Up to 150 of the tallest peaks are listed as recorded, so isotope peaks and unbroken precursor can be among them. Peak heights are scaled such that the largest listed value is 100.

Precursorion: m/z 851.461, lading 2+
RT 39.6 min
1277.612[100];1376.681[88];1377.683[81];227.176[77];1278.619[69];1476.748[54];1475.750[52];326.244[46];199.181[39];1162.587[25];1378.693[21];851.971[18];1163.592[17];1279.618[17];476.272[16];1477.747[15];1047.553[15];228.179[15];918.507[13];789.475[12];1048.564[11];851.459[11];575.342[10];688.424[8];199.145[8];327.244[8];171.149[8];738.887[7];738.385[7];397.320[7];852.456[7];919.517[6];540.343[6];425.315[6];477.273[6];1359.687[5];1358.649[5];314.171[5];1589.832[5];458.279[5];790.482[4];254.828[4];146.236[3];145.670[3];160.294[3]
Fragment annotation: 476.272 (y4), 575.342 (y5 +V), 688.424 (y6 +L), 789.475 (y7 +T), 918.507 (y8 +E), 1047.553 (y9 +E), 1162.587 (y10 +D), 1277.612 (y11 +D), 1376.681 (y12 +V), 1475.750 (y13 +V), 738.385 (y13(2+)), 227.176 (b2 +IL), 326.244 (b3 +V), 425.315 (b4 +V), 540.343 (b5 +D), 199.181 (a2), 397.320 (a4), 851.459 (precursor(2+)), 171.149 (internal-VV-28), 199.145 (internal-VV), 314.171 (internal-VVD), 228.179 (b2 iso1), 327.244 (b3 iso1), 477.273 (y4 iso1), 738.887 (y13(2+) iso1), 790.482 (y7 iso1), 919.517 (y8 iso1), 1048.564 (y9 iso1), 1163.592 (y10 iso1), 1278.619 (y11 iso1), 1279.618 (y11 iso2), 1377.683 (y12 iso1), 1378.693 (y12 iso2), 1476.748 (y13 iso1), 1477.747 (y13 iso2)
Call: ILVVDDEETLVDTLK
Certainty: 99%
Elemental formula: C75H128N16O28
Calculated monoisotopic mass: 1700.9084 Da
Explained intensity: 94%
Source protein: Transcriptional regulatory protein TcrA (tcrA, A0A0D8FYZ5)
Residues: 3-17
Species: Ferrimicrobium acidiphilum
Precursor neutral mass: 1700.907 Da

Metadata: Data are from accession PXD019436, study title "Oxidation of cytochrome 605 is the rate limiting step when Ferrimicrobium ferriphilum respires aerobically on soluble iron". Sample origin: Ferrimicrobium acidiphilum DSM 19497. Conditions of this sample: strain: DSM 19497; material: cells. For digestion, trypsin was used. Note that the data were acquired on Orbitrap Fusion with HCD fragmentation.